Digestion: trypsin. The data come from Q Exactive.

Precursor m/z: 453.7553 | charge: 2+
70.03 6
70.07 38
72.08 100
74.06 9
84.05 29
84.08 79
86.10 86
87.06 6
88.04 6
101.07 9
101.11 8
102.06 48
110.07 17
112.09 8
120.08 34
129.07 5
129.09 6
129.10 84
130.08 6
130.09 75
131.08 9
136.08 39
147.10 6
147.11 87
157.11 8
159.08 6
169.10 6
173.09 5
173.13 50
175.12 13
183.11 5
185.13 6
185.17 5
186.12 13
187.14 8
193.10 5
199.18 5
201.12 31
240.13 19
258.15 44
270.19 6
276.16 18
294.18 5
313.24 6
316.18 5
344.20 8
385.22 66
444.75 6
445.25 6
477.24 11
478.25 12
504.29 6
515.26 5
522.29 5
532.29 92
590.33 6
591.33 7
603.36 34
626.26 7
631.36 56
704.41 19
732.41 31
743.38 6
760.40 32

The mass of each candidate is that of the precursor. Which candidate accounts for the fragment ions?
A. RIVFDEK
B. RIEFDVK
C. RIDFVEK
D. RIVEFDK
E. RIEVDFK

C
The counts of b and y ions that match are 6 for A, 3 for B, 9 for C, 3 for D and 4 for E.

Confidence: 99%
Fragment assignments: imm. V = 72.08, imm. E-H2O = 84.05, imm. K-NH3 = 84.08, imm. L/I = 86.10, imm. D = 88.04, imm. K = 101.11, imm. E = 102.06, imm. R-NH3 = 112.09, imm. F = 120.08, y(1)-H2O = 129.10, y(1)-NH3 = 130.09, y(1) = 147.11, y(2)-H2O = 258.15, b(2) = 270.19, y(2) = 276.16, b(5)²⁺ = 316.18, b(3) = 385.22, prec-H2O²⁺ = 444.75, prec-NH3²⁺ = 445.25, a(4) = 504.29, b(4)-NH3 = 515.26, y(4) = 522.29, b(4) = 532.29, a(5) = 603.36, b(5) = 631.36, a(6) = 732.41, b(6)-NH3 = 743.38, b(6) = 760.40